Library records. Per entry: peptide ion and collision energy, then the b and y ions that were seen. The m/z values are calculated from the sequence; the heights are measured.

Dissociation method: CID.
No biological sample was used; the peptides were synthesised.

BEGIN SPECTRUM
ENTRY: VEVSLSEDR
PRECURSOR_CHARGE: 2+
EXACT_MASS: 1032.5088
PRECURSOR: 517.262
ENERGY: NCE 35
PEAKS
175.12:60 = y1+
229.12:519 = b2+
290.15:70 = y2+
328.19:190 = b3+
353.67:20 = y6++
403.21:110 = y7++
415.22:90 = b4+
419.19:110 = y3+
467.73:40 = y8++
506.22:490 = y4+
528.30:80 = b5+
615.33:50 = b6+
619.30:160 = y5+
706.34:509 = y6+
744.38:30 = b7+
805.41:999 = y7+
859.40:30 = b8+
934.45:30 = y8+
END SPECTRUM

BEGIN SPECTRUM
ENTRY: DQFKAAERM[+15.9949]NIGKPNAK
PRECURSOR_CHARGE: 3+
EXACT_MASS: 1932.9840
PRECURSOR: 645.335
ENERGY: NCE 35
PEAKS
244.09:261 = b2+
391.16:130 = b3+
429.25:217 = y4+
473.74:43 = b8++
547.26:43 = b9++
572.82:174 = y10++
590.29:174 = b5+
614.36:304 = y6+
637.34:130 = y11++
660.82:43 = b11++
661.33:87 = b6+
672.86:304 = y12++
689.33:43 = b12++
708.37:999 = y13++
753.38:174 = b13++
772.42:652 = y14++
790.37:87 = b7+
841.49:43 = y8+
845.96:782 = y15++
894.45:217 = b16++
988.52:43 = y9+
END SPECTRUM

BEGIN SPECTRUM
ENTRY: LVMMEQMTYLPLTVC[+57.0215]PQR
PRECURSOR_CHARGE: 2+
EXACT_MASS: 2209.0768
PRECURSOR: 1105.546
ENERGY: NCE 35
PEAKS
400.23:40 = y3+
560.26:210 = y4+
659.33:40 = y5+
732.34:20 = b6+
760.38:110 = y6+
863.38:40 = b7+
873.46:10 = y7+
964.43:50 = b8+
970.51:999 = y8+
999.47:20 = y16++
1083.60:400 = y9+
1127.49:90 = b9+
1240.58:290 = b10+
1246.66:110 = y10+
1347.71:100 = y11+
1450.71:20 = b12+
1478.75:30 = y12+
1606.81:10 = y13+
1650.83:20 = b14+
1810.86:10 = b15+
END SPECTRUM

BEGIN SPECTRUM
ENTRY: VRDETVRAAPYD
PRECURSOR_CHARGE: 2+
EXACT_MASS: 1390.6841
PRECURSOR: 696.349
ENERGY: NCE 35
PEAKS
256.18:110 = b2+
297.11:110 = y2+
346.67:27 = y6++
371.20:274 = b3+
394.16:424 = y3+
428.74:219 = b7++
446.73:14 = y8++
464.25:137 = b8++
465.20:96 = y4+
500.25:780 = b4+
536.24:27 = y5+
548.30:123 = b10++
601.29:110 = b5+
629.83:999 = b11++
646.82:178 = y11++
700.36:27 = b6+
791.40:96 = y7+
856.46:68 = b7+
892.45:301 = y8+
927.50:27 = b8+
998.54:27 = b9+
1021.49:287 = y9+
1095.59:27 = b10+
1136.52:397 = y10+
END SPECTRUM

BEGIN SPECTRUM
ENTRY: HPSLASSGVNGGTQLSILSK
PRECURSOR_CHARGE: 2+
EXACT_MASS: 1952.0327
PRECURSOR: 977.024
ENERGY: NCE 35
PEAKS
347.23:69 = y3+
460.31:69 = y4+
506.27:34 = b5+
547.34:103 = y5+
660.43:69 = y6+
788.49:34 = y7+
836.43:138 = b9+
859.97:69 = y18++
908.49:792 = y19++
946.56:69 = y9+
950.47:172 = b10+
1003.58:172 = y10+
1117.62:276 = y11+
1216.69:69 = y12+
1273.71:172 = y13+
1293.62:34 = b14+
1360.74:138 = y14+
1406.70:103 = b15+
1447.78:207 = y15+
1493.73:34 = b16+
1518.81:103 = y16+
1606.82:103 = b17+
1631.90:241 = y17+
1718.93:999 = y18+
1719.90:103 = b18+
1815.98:34 = y19+
END SPECTRUM

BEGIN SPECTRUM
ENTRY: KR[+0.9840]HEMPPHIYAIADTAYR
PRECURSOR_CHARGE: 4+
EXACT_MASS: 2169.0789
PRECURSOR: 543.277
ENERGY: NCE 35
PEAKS
175.12:10 = y1+
184.77:10 = b4+++
228.45:10 = b5+++
255.64:30 = y4++
276.65:20 = b4++
286.19:10 = b2+
313.15:50 = y5++
338.18:200 = y2+
338.84:50 = b8+++
342.17:130 = b5++
348.67:40 = y6++
376.53:80 = b9+++
390.69:20 = b6++
405.21:20 = y7++
409.22:330 = y3+
423.25:20 = b3+
430.89:240 = b10+++
431.89:30 = y11+++
439.22:40 = b7++
440.73:20 = y8++
454.56:929 = b11+++
464.24:10 = y12+++
492.26:360 = b12+++
496.59:20 = y13+++
507.75:190 = b8++
510.27:250 = y4+
515.94:430 = b13+++
522.26:60 = y9++
552.29:30 = b4+
554.28:100 = b14+++
564.29:80 = b9++
578.80:20 = y10++
583.29:50 = y15+++
587.96:220 = b15+++
611.64:30 = b16+++
625.29:400 = y5+
628.97:20 = y16+++
645.82:80 = b10++
647.33:120 = y11++
666.00:20 = b17+++
681.34:420 = b11++
683.33:110 = b5+
696.33:290 = y6+
737.88:999 = b12++
744.39:100 = y13++
773.40:320 = b13++
780.38:40 = b6+
809.42:60 = y7+
809.91:30 = y14++
830.92:200 = b14++
874.43:10 = y15++
880.45:40 = y8+
881.44:50 = b15++
1043.52:20 = y9+
END SPECTRUM

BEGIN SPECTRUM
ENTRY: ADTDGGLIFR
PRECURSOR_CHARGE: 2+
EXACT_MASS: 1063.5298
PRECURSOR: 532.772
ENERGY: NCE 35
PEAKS
175.12:80 = y1+
187.07:120 = b2+
288.12:180 = b3+
322.19:729 = y2+
389.22:10 = y7++
403.15:210 = b4+
435.27:659 = y3+
439.74:999 = y8++
460.17:120 = b5+
497.25:70 = y9++
517.19:60 = b6+
548.36:160 = y4+
605.38:250 = y5+
630.27:320 = b7+
662.40:519 = y6+
743.36:400 = b8+
777.43:470 = y7+
878.47:400 = y8+
890.43:120 = b9+
END SPECTRUM